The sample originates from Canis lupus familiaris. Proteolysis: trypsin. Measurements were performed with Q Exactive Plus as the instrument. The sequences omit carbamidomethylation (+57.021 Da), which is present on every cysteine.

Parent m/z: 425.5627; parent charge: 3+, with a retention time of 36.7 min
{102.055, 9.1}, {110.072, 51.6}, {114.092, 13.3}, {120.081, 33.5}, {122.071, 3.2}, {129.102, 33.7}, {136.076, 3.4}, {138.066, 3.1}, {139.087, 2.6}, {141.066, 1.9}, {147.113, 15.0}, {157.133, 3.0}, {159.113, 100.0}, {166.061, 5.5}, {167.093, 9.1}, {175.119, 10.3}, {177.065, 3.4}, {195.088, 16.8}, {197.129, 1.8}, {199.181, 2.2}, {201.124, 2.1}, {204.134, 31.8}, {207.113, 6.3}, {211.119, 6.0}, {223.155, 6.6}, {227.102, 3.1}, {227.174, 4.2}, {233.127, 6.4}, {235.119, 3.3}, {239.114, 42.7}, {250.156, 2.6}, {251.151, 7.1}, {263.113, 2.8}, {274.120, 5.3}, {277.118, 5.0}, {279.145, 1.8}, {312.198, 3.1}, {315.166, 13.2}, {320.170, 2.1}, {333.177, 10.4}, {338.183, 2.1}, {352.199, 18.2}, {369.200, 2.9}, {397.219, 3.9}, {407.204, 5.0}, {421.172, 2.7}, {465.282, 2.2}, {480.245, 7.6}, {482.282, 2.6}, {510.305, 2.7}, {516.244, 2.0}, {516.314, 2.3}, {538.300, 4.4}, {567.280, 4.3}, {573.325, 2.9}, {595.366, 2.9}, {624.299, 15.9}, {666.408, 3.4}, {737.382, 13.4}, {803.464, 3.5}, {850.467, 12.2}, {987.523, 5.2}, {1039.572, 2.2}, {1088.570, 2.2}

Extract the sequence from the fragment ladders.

With a charge of 3+, the precursor at m/z 425.5627 amounts to 1273.666 Da as a neutral molecule.

Stepping through the y ions from the C-terminus, beginning from water plus a proton (19.018):
y1 147.113: +128.095 = K
y2 204.134: +57.021 = G
y3 333.177: +129.043 = E
y4 480.245: +147.068 = F
y5 567.280: +87.035 = S
y6 624.299: +57.019 = G
y7 737.382: +113.083 = L/I
y8 850.467: +113.085 = L/I
y9 987.523: +137.056 = H
y10 1088.570: +101.047 = T
Step from the last y ion to MH+: 186.10 = a gap, perhaps S + V

That gives (186.10 Da)THLLGSFEGK; these steps do not settle the rest. I and L are not distinguished.

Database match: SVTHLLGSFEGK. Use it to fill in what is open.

SV accounts for the 186.10 gap (calc. 186.100).
Its calculated mass is 1273.667 Da, and the precursor gives 1273.666.

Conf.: secure
What each peak is: [(102.06, "E immonium"), (110.07, "H immonium"), (120.08, "F immonium"), (129.10, "y_1-H2O"), (147.11, "y_1"), (159.11, "a_2"), (167.09, "y_3++"), (199.18, "internal LL-CO"), (201.12, "internal VT"), (204.13, "y_2"), (211.12, "internal TH-CO"), (223.16, "internal HL-CO"), (227.17, "internal LL"), (239.11, "internal TH"), (251.15, "internal HL"), (277.12, "internal FE"), (315.17, "y_3-H2O"), (320.17, "internal VTH-H2O"), (333.18, "y_3"), (338.18, "internal VTH"), (352.20, "internal THL"), (369.20, "y_7++"), (407.20, "b_4-H2O"), (421.17, "internal GSFE"), (465.28, "internal THLL"), (480.25, "y_4"), (510.31, "a_5"), (538.30, "b_5"), (567.28, "y_5"), (624.30, "y_6"), (737.38, "y_7"), (850.47, "y_8"), (987.52, "y_9"), (1088.57, "y_10")]